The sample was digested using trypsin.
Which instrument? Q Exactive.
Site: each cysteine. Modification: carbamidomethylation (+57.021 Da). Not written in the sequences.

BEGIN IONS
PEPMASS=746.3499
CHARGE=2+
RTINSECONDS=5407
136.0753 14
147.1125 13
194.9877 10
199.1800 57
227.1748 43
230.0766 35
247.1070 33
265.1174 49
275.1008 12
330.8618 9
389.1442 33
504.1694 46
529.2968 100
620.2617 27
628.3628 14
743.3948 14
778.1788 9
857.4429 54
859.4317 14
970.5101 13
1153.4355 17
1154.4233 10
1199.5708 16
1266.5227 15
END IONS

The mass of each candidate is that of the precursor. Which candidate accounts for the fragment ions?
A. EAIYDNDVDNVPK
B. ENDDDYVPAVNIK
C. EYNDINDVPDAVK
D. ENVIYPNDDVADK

The answer is C, EYNDINDVPDAVK.

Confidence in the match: almost certain
Matched peaks:
imm(Y)	136.0753
y1	147.1125
int. ND	230.0766
a2	265.1174
b2-H2O	275.1008
b3-H2O	389.1442
b4-H2O	504.1694
y5	529.2968
y6	628.3628
y7	743.3948
y8	857.4429
y9	970.5101
y11	1199.5708